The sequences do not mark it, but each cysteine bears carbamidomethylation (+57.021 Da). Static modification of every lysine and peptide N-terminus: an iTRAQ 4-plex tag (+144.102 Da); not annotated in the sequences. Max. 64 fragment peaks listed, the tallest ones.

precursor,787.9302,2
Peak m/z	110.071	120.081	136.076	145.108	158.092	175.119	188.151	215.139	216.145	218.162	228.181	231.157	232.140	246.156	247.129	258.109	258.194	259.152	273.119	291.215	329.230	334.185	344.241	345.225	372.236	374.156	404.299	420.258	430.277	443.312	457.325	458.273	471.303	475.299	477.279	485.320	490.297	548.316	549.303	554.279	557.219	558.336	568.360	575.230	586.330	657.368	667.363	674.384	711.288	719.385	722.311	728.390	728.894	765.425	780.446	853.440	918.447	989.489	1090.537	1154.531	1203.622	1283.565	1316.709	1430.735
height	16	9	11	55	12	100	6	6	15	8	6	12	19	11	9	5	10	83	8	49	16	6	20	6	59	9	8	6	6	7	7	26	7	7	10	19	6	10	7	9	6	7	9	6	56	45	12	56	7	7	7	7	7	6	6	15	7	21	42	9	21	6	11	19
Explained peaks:
* 145.108 = cleaved tag
* 158.092 = y1-NH3+
* 175.119 = y1+
* 215.139 = int(IT)
* 231.157 = a1+
* 259.152 = b1+
* 273.119 = y2-NH3+
* 344.241 = a2+
* 372.236 = b2+
* 457.325 = a3+
* 485.320 = b3+
* 568.360 = b4-H2O+
* 674.384 = y6+
* 918.447 = y8+
* 989.489 = y9+
* 1090.537 = y10+
* 1203.622 = y11+
* 1316.709 = y12+
Peptide: NIITAEDSAIIDR
Confidence in the match: 0.99
Modified residues: only the fixed ones | Molecular formula: C64[13C]3H115N18[15N]O24 | Calculated monoisotopic mass: 1573.8433 Da | Error: +1.6 ppm | Explained intensity: 50% | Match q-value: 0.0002 | From protein: Dynein, axonemal, heavy chain 10 (Dnah10, D3YYQ8) | Taxon: Mus musculus | Precursor neutral mass: 1573.846 Da | Order not fixed by the main ion series: E6-D7, S8-D12

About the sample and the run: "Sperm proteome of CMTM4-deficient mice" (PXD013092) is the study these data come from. The sample was prepared from Mus musculus. The sample: material: sperm; itraq mix: Cmtm4 knockout and wild type. Proteolysis: trypsin. Measurements were performed with Q Exactive as the instrument.